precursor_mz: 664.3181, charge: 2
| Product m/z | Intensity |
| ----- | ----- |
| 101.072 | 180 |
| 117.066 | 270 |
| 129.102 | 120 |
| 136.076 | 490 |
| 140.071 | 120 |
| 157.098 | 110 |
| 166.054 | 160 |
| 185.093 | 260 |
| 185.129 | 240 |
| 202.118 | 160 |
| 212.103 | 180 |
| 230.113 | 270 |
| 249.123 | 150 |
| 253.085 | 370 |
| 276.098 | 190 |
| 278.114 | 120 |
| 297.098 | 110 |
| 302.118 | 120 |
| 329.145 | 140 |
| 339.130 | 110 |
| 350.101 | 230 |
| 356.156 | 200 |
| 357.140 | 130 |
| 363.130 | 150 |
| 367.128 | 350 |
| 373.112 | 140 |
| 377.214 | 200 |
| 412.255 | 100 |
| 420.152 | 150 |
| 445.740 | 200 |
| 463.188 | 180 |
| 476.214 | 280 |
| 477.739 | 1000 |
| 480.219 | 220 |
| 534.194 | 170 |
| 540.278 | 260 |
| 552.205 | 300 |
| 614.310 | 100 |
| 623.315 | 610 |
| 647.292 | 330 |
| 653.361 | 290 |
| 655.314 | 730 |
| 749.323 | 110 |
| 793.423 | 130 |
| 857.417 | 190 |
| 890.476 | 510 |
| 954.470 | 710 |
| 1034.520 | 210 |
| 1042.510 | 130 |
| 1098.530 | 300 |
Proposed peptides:
1) QTGSPGM(+15.99)IYSTR(+14.02) | 85%
Mods: oxidation on M7 and methylation on R12
Elemental formula: C55H90N16O20S
Theoretical neutral mass: 1326.6238 Da
Mass error: -1.6 ppm
Bonds covered: 6 of 11
Order not fixed by the main ion series: Q1-T2, G3-S4, G6-M7, S10-R12
Fragment matches: 377.214: y3; 540.278: y4; 653.361: y5; 857.417: y7; 954.470: y8; 477.739: y8^2+; 1098.530: y10; 230.113: b2; 793.423: y7-CH4SO; 890.476: y8-CH4SO; 445.740: y8-CH4SO^2+; 1034.520: y10-CH4SO; 212.103: b2-H2O; 356.156: b4-H2O; 357.140: b4-NH3; 101.072: a1; 202.118: a2; 655.314: p-H2O^2+; 157.098: SP-CO internal; 185.093: SP internal; 302.118: PGM(+15.99) internal; 136.076: imm. Y

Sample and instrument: The sample derives from Mus musculus. The sample: material: brain. The protein sample was treated with trypsin for digestion. Run on Q Exactive.